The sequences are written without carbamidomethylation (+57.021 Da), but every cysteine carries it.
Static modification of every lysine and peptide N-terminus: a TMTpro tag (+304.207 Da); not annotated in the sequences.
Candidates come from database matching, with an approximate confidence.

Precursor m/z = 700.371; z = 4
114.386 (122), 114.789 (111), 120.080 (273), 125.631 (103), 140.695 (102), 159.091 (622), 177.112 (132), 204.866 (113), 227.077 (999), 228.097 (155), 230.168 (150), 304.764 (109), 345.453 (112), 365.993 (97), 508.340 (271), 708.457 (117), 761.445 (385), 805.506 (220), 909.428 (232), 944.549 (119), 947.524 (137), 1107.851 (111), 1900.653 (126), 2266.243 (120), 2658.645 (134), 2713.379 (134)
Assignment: DM(+15.99)INDPVWNNDVFLPTVGK 60%
Observed mass: 2797.455 Da
Assignments: y2 = 508.340, y4 = 708.457, y5 = 805.506, b5 = 909.428, immonium F = 120.080, immonium W = 159.091

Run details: Proteins were digested with trypsin. The peptides were measured on Orbitrap Exploris 480. Fragment m/z values are singly charged equivalents where a charge could be assigned, and as recorded otherwise.